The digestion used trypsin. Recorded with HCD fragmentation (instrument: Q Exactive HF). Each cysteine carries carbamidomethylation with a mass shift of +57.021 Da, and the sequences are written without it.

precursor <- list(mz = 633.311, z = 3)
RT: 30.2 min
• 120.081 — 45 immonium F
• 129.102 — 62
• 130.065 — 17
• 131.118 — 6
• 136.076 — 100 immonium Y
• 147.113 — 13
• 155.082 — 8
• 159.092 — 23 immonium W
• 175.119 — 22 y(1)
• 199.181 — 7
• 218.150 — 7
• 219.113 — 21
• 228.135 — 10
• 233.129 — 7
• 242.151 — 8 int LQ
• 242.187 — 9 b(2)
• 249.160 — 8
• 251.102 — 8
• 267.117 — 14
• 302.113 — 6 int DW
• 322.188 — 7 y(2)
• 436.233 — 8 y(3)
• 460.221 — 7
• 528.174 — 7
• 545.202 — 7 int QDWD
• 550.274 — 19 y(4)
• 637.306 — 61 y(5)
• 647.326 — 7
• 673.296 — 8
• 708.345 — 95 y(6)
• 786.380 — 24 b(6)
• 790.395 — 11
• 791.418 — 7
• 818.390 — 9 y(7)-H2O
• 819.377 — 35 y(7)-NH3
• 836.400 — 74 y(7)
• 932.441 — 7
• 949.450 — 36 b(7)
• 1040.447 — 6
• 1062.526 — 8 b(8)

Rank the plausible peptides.
IKQDWDYLQASNNFR
Reliability: high
Could also be: nothing close

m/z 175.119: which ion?
The annotation at m/z 175.119 is y(1), which stands for the last residue (R), charge 1+.

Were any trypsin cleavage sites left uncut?
Missed sites: 1, after K2.